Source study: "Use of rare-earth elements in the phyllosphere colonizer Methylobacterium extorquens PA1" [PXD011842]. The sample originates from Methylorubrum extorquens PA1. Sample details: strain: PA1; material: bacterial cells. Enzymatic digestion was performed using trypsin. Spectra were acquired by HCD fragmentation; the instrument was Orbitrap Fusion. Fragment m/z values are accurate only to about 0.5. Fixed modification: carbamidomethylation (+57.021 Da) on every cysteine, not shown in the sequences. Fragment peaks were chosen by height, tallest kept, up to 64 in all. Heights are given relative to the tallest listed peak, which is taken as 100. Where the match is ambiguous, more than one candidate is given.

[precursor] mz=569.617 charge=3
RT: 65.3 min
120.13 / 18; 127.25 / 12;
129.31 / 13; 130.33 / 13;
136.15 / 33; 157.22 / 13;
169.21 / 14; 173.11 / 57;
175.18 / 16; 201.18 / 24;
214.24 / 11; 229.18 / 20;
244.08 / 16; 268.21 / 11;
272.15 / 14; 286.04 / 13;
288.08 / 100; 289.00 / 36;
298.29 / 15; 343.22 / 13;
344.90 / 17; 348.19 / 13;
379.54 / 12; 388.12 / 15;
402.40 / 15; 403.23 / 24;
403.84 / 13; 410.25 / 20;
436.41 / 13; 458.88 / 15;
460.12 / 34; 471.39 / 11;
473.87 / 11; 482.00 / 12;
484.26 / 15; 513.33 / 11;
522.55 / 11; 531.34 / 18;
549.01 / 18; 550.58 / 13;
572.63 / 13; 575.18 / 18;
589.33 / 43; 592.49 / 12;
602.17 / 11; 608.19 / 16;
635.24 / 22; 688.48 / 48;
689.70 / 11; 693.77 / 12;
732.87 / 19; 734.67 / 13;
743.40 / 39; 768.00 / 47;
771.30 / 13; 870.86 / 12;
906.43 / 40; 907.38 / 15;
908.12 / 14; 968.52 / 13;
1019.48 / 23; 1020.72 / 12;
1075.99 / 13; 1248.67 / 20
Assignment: [+43.0058]-EAIDRDYIVEGDLR, fairly high
Mods: carbamylation on the N-terminus
Formula: C72H115N21O27
Theoretical neutral mass: 1705.8271 Da
Bonds covered: 10 of 13
Organism: Methylorubrum extorquens
Stretches of unproven order: I3-D6
Fragment matches: {"136.15": "imm(Y)", "173.11": "b1", "175.18": "y1", "244.08": "b2", "288.08": "y2", "344.90": "y6++", "403.23": "y3", "460.12": "y4", "531.34": "y9-H2O++", "589.33": "y5", "688.48": "y6", "732.87": "y12++", "743.40": "b6", "768.00": "y13++", "906.43": "b7", "907.38": "b7 13C", "1019.48": "b8"}